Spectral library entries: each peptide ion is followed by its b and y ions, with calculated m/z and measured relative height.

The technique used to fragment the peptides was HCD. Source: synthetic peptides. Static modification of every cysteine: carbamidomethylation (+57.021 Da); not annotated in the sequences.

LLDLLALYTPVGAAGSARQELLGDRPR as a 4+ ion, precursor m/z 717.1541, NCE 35
175.119	16	y1+
214.640	12	y3++
227.175	40	b2+
272.172	10	y2+
342.202	96	b3+
413.748	3	y7++
428.273	14	y3+
455.286	25	b4+
568.370	4	b5+
584.987	3	y17+++
617.338	100	y18+++
639.408	9	b6+
651.020	39	y19+++
705.375	26	y20+++
713.405	4	y6+
727.895	6	y13++
743.070	13	y21+++
763.413	6	y14++
766.749	23	y22+++
798.932	7	y15++
804.443	12	y23+++
827.443	27	y16++
876.977	11	y17++
925.503	72	y18++
976.027	23	y19++
1057.559	19	y20++
1149.619	6	y22++

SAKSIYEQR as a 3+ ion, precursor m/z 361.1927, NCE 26
159.076	8	b2+
175.119	62	y1+
287.171	6	b3+
298.145	11	y4++
303.178	59	y2+
374.203	12	b4+
432.220	100	y3+
462.251	11	y7++
487.287	39	b5+
497.769	9	y8++
595.283	45	y4+
650.351	6	b6+
708.367	4	y5+
795.400	15	y6+

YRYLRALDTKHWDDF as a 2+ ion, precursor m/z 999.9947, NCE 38
281.113	11	y2+
320.172	42	b2+
526.288	83	b8++
640.859	42	b10++
709.389	25	b11++
719.278	72	y5+
752.420	16	b5+
802.428	14	b12++
859.942	100	b13++
917.455	44	b14++
936.541	23	b7+
948.421	16	y7+
1051.568	59	b8+
1152.616	91	b9+
1280.711	14	b10+

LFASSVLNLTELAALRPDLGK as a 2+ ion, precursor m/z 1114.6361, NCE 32
261.160	93	b2+
317.218	53	y3+
332.197	83	b3+
529.298	84	y5+
605.329	34	b6+
685.399	40	y6+
869.520	71	y8+
940.557	89	y9+
1053.641	47	y10+
1182.684	45	y11+
1283.732	100	y12+
1510.859	56	y14+
1623.943	73	y15+

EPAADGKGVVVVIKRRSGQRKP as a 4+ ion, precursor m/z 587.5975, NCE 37
116.071	3	y1+
227.103	2	b2+
244.166	2	y2+
508.327	5	y13+++
541.349	2	y14+++
556.842	3	y9++
559.337	27	b16+++
560.357	30	y15+++
585.347	5	y5+
603.055	11	y16+++
613.384	3	y10++
622.062	100	y17+++
660.404	70	y18+++
662.918	10	y11++
672.379	3	y6+
684.083	42	y19+++
707.762	52	y20+++
712.452	8	y12++
740.113	4	y21+++
744.773	5	b21+++
761.986	15	y13++
811.520	4	y14++
840.031	20	y15++

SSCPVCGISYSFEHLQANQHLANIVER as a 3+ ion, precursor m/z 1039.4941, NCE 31
175.071	8	b2+
175.119	47	y1+
304.162	18	y2+
335.102	54	b3+
403.230	26	y3+
432.155	24	b4+
476.272	6	y8++
516.314	15	y4+
531.223	22	b5+
630.357	22	y5+
632.841	7	y11++
691.254	9	b6+
696.871	9	y12++
701.394	64	y6+
753.413	14	y13++
814.478	47	y7+
821.942	33	y14++
886.464	17	y15++
951.537	48	y8+
959.998	19	y16++
1003.514	41	y17++
1079.596	16	y9+
1085.045	24	y18++
1128.561	100	y19++
1185.104	17	y20++
1193.639	31	y10+
1213.614	73	y21++
1264.676	37	y11+
1293.630	80	y22++
1343.164	12	y23++
1391.690	51	y24++
1505.818	23	y13+
1642.877	14	y14+
1771.920	10	y15+

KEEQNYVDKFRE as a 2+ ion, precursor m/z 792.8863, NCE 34
148.060	3	y1+
258.145	12	b2+
304.162	11	y2+
387.187	11	b3+
451.230	22	y3+
515.246	7	b4+
535.767	3	y8++
579.325	100	y4+
599.796	4	y9++
629.289	5	b5+
664.318	10	y10++
694.352	36	y5+
728.839	19	y11++
891.421	4	b7+
956.484	37	y7+
1006.448	12	b8+
1070.526	45	y8+
1198.585	23	y9+
1327.628	29	y10+
1456.670	18	y11+

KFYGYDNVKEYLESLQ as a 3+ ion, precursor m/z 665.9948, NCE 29
147.076	89	y1+
260.160	16	y2+
276.171	11	b2+
330.163	17	b5++
347.193	3	y3+
439.234	14	b3+
496.255	7	b4+
622.801	13	b10++
659.319	18	b5+
704.333	41	b11++
760.875	61	b12++
774.346	18	b6+
779.375	3	y13++
825.396	61	b13++
860.907	30	y14++
868.912	100	b14++
888.389	12	b7+
925.454	31	b15++
987.457	43	b8+
1244.595	5	b10+